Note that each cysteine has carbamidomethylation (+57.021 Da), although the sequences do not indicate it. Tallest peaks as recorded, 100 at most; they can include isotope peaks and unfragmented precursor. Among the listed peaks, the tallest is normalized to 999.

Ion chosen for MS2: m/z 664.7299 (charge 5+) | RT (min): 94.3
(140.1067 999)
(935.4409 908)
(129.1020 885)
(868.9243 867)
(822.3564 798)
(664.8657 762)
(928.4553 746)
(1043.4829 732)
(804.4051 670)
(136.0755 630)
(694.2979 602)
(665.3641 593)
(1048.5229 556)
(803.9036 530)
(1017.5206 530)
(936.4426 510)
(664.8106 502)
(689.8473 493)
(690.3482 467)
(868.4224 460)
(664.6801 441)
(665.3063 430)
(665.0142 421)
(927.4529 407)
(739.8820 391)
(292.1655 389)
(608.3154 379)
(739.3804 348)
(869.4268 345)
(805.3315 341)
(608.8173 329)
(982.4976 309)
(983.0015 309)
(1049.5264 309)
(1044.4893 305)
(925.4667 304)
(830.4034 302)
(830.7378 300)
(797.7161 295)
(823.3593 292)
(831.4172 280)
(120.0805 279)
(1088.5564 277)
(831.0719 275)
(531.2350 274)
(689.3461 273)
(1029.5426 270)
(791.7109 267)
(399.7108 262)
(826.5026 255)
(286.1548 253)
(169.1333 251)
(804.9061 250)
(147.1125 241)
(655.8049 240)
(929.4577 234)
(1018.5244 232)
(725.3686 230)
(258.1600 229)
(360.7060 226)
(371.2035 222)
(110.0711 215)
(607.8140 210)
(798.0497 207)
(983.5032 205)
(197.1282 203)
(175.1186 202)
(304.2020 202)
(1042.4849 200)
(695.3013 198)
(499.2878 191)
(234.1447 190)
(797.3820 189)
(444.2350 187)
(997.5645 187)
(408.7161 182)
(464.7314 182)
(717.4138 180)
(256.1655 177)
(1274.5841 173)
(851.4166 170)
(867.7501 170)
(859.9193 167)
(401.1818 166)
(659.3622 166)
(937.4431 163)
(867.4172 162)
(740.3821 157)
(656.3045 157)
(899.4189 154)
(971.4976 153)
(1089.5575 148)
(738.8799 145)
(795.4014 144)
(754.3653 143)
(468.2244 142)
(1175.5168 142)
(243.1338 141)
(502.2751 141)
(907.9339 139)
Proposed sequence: YKPVTNQVECHPYLTQEK[+56.0262]LIQYCHSK
Conf.: 85%
Mods: propionylation on K18; Theoretical neutral mass: 3318.6166 Da; Precursor error: -1.0 ppm; Intensity explained: 35%; Bonds covered: 13 of 25; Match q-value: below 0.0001; Precursor neutral mass: 3318.613 Da
Annotated peaks: imm(H) = 110.0711 | y1-H2O+ = 129.1020 | imm(Y) = 136.0755 | y1+ = 147.1125 | y2+ = 234.1447 | b2+ = 292.1655 | y3+ = 371.2035 | y7++ = 468.2244 | y4+ = 531.2350 | y9-NH3++ = 608.3154 | y9-NH3++ isotope = 608.8173 | y5+ = 694.2979 | y5+ isotope = 695.3013 | y17+++ = 754.3653 | y18+++ = 797.3820 | y18+++ isotope = 797.7161 | y18+++ 2nd isotope = 798.0497 | y6-NH3+ = 805.3315 | y6+ = 822.3564 | y6+ isotope = 823.3593 | y19+++ = 830.4034 | y19+++ isotope = 830.7378 | y19+++ 2nd isotope = 831.0719 | y14-NH3++ = 925.4667 | y7+ = 935.4409 | y7+ isotope = 936.4426 | y7+ 2nd isotope = 937.4431 | y15++ = 982.4976 | y15++ isotope = 983.0015 | y15++ 2nd isotope = 983.5032 | y8+ = 1048.5229 | y8+ isotope = 1049.5264

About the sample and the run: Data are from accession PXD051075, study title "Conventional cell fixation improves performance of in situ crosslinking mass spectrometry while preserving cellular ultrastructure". The study's record names Escherichia coli and Homo sapiens. Sample details: strain: A549; material: cells; treatment: 4% formaldehyde fixation; dose: 1 mM labeling reagent; time: 30 min labeling; medium: Ham's F-12K with 10% FBS. Peptides were produced with trypsin as the protease. Fragmentation by HCD; spectra measured on Orbitrap Eclipse.